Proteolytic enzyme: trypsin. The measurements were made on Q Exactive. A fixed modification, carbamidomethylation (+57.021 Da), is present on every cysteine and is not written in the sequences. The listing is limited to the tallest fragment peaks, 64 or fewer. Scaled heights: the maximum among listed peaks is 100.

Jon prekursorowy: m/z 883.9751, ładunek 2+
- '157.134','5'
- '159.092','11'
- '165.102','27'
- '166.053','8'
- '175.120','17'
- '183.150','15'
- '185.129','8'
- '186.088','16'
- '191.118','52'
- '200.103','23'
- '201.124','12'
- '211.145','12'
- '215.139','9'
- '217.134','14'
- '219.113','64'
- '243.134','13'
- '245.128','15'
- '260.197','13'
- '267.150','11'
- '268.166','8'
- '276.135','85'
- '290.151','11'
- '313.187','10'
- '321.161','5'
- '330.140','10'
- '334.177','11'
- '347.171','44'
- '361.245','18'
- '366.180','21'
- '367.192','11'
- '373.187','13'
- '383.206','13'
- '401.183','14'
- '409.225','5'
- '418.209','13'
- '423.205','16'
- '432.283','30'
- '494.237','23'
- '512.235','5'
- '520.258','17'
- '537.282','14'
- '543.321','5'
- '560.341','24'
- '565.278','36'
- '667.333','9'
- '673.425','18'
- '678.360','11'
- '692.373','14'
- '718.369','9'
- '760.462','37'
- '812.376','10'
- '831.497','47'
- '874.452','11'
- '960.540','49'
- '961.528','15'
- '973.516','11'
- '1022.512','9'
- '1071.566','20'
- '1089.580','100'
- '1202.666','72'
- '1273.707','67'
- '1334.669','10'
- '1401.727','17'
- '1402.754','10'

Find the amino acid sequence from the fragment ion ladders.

Precursor record: m/z 883.9751 | charge 2+ | neutral mass 1765.936 Da.

In the y series, reading runs from the C-terminus and begins at water plus a proton (19.018):
y2 260.197: +241.179 = a gap consistent with K + L/I
y3 361.245: +101.048 = T
y4 432.283: +71.038 = A
y5 560.341: +128.058 = Q
y6 673.425: +113.084 = L/I
y7 760.462: +87.037 = S
y8 831.497: +71.035 = A
y9 960.540: +129.043 = E
y10 1089.580: +129.040 = E
y11 1202.666: +113.086 = L/I
y12 1273.707: +71.041 = A
How far from the last y ion to MH+? 493.24 = unidentified residues

b ions: N-terminus first, starting mass one proton (1.007):
b2 219.113: +218.106 = a gap consistent with A + F
b3 366.180: +147.067 = F
b4 494.237: +128.057 = Q
b5 565.278: +71.041 = A
b6 678.360: +113.082 = L/I

These steps get as far as [gap 218.106]FQALEEASLQAT[gap 241.179], leaving the gaps open. Mass does not tell L from I, so L stands for either.

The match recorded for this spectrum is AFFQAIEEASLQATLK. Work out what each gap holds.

Gap 218.106 -> AF (218.106)
Gap 241.179 -> LK (241.179)
The whole peptide comes to 1765.925 Da, against 1765.936 measured.

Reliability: 99%
Peaks accounted for:
mz,ion
260.197,y2
361.245,y3
432.283,y4
560.341,y5
673.425,y6
760.462,y7
831.497,y8
960.540,y9
1089.580,y10
1202.666,y11
1273.707,y12
219.113,b2
366.180,b3
494.237,b4
565.278,b5
678.360,b6
1071.566,y10-H2O
692.373,y13-H2O 2+
191.118,a2
537.282,a5
157.134,int. AI-CO
185.129,int. AI
200.103,int. QA
201.124,int. SL
215.139,int. TL
243.134,int. IE
276.135,int. FQ
313.187,int. QAI
347.171,int. FQA
423.205,int. FFQ